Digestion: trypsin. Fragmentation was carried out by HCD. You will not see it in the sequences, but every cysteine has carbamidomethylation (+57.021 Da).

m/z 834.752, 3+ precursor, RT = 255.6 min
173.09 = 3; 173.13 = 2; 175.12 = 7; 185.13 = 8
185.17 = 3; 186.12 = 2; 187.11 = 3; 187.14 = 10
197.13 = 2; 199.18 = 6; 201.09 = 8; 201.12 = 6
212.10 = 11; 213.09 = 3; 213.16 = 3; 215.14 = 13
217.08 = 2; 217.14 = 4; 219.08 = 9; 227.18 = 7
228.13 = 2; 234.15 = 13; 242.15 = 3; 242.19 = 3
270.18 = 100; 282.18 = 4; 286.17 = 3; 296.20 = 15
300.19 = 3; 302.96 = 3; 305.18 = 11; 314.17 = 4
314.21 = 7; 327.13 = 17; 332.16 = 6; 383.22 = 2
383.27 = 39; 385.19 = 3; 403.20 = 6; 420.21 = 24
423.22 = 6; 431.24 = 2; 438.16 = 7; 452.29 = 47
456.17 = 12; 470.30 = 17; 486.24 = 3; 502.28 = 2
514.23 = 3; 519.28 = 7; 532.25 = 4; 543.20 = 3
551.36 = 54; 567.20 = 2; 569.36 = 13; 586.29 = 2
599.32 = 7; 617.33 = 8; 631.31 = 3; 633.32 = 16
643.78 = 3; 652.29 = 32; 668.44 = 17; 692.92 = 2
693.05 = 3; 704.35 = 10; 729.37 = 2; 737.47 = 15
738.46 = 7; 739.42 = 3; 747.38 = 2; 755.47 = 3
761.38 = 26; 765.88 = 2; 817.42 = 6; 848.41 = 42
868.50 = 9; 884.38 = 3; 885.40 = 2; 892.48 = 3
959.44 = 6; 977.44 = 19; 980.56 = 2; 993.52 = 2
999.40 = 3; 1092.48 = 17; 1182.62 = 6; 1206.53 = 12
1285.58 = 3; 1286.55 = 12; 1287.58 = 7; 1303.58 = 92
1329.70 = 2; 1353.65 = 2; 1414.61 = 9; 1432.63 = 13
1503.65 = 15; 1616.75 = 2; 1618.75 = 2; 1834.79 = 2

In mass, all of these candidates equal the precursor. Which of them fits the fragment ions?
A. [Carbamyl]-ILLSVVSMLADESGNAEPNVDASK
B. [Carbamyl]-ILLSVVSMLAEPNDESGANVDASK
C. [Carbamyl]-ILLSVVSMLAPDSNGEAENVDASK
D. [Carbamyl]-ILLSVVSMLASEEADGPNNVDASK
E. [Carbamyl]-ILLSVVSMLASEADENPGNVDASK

B. Looking at matched b and y ions, we get 15 for A, 23 for B, 15 for C, 16 for D and 15 for E.

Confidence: 99%
Annotated peaks: b2 at 270.18; y13 at 1303.58; b5-H2O at 551.36; b4-H2O at 452.29; y9 at 848.41; b3 at 383.27; y13(2+) at 652.29; y8 at 761.38; y4 at 420.21; y10 at 977.44; b6 at 668.44; y11 at 1092.48; PND internal at 327.13; b4 at 470.30; y6 at 633.32; b7-H2O at 737.47; LLS-H2O internal at 296.20; y15 at 1503.65; y14 at 1432.63; b5 at 569.36; y2 at 234.15; y13-NH3 at 1286.55; y12 at 1206.53; EPND internal at 456.17; y3 at 305.18; PN internal at 212.10; y7 at 704.35; b8-H2O at 868.50; SM internal at 219.08; y14-H2O at 1414.61; AE internal at 201.09; LA internal at 185.13; y5 at 519.28; LL internal at 227.18; LLS internal at 314.21; SMLA internal at 403.20; LS internal at 201.12; LL-CO internal at 199.18; SML internal at 332.16; y10-H2O at 959.44; LAE internal at 314.17; LSV-H2O internal at 282.18; a2 at 242.19; SVV internal at 286.17; LSV internal at 300.19; y13-NH3(2+) at 643.78; SV internal at 187.11; PNDES internal at 543.20; b7 at 755.47; y13-H2O at 1285.58; AE-CO internal at 173.09; y16 at 1616.75; y18 at 1834.79; LS-CO internal at 173.13; ES internal at 217.08; VSML internal at 431.24